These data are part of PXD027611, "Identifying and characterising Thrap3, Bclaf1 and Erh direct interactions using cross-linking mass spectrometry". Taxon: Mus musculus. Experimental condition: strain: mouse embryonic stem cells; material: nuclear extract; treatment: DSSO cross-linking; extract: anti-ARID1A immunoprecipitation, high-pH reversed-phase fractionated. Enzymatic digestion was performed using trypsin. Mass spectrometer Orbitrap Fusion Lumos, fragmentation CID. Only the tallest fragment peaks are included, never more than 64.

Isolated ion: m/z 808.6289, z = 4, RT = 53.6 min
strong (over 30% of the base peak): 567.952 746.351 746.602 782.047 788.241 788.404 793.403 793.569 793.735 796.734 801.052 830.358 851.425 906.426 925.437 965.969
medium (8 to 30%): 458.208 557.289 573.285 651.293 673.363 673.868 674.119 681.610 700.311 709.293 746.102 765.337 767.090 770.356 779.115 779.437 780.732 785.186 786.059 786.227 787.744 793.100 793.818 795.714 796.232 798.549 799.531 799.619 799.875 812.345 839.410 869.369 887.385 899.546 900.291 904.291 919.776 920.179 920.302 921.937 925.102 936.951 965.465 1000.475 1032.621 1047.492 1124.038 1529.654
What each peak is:
- y6, 709.293
- y16++, 851.425
- y16+++, 567.952
- y18++ +GN, 936.951
- y19++ +G, 965.465
- y22++ +PGY, 1124.038
- y23+++ +P, 782.047
- y24+++ +G, 801.052
- y28+++, 925.102
- b4, 458.208
- b8, 830.358
- b9 +G, 887.385
- b16, 1529.654
- b8-H2O, 812.345
- b9-H2O, 869.369
- y28+++ 13C, 925.437
- y19++ 13C, 965.969
Possible peptides:
1. MTPQGPSMGPPGYGGNPSVRPGLAQSGM[Oxidation]DQSR selected as M+1 (confidence 85%)
Elemental formula: C133H212N42O46S3; Intensity explained: 37%; Bond coverage: 8 of 31; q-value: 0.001; Observed mass: 3230.486 Da (M+1 peak); Residues whose order the peaks leave open: M1-Q4, G5-M8, P11-Y13, G15-N16, P17-S26, G27-R32